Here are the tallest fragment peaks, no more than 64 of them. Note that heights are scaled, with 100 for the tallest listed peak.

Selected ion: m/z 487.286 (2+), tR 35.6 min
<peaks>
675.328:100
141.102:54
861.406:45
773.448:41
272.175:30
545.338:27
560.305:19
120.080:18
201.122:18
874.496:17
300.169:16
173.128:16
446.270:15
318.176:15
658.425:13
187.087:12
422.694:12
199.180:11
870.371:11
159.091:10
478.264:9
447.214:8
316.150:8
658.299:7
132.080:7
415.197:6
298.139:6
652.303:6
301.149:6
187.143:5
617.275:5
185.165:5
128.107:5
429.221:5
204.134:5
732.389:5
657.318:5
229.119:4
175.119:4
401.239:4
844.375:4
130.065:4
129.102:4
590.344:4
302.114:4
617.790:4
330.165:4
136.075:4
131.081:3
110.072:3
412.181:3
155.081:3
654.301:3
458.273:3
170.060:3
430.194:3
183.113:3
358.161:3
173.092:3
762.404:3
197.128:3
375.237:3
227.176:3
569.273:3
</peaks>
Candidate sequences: {"VTDIVSIAR": "99%"}
Modified residues: none
Formula: C42H76N12O14
Backbone bonds with an ion: 6 of 8
Taxon: Homo sapiens
Specificity: one end was not made by the enzyme
Order not fixed by the main ion series: S6-A8
Peaks accounted for:
<peaks>
675.328:100 [none]
141.102:54 [none]
861.406:45 [none]
773.448:41 [y7]
272.175:30 [none]
545.338:27 [y5]
560.305:19 [none]
120.080:18 [none]
201.122:18 [b2]
874.496:17 [y8]
300.169:16 [none]
173.128:16 [a2]
446.270:15 [y4]
318.176:15 [none]
658.425:13 [y6]
187.087:12 [none]
422.694:12 [none]
199.180:11 [none]
870.371:11 [none]
159.091:10 [none]
478.264:9 [none]
447.214:8 [none]
316.150:8 [b3]
658.299:7 [none]
132.080:7 [none]
415.197:6 [none]
298.139:6 [b3-H2O]
652.303:6 [none]
301.149:6 [none]
187.143:5 [none]
617.275:5 [none]
185.165:5 [none]
128.107:5 [none]
429.221:5 [none]
204.134:5 [none]
732.389:5 [none]
657.318:5 [none]
229.119:4 [none]
175.119:4 [y1]
401.239:4 [none]
844.375:4 [none]
130.065:4 [none]
129.102:4 [none]
590.344:4 [none]
302.114:4 [none]
617.790:4 [none]
330.165:4 [int. TDI]
136.075:4 [none]
131.081:3 [none]
110.072:3 [none]
412.181:3 [none]
155.081:3 [none]
654.301:3 [none]
458.273:3 [none]
170.060:3 [none]
430.194:3 [none]
183.113:3 [b2-H2O]
358.161:3 [none]
173.092:3 [none]
762.404:3 [none]
197.128:3 [none]
375.237:3 [none]
227.176:3 [none]
569.273:3 [none]
</peaks>

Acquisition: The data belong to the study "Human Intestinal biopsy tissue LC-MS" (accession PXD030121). This one is from Homo sapiens. Proteolysis was carried out with trypsin. Acquisition: HCD on Orbitrap Exploris 480.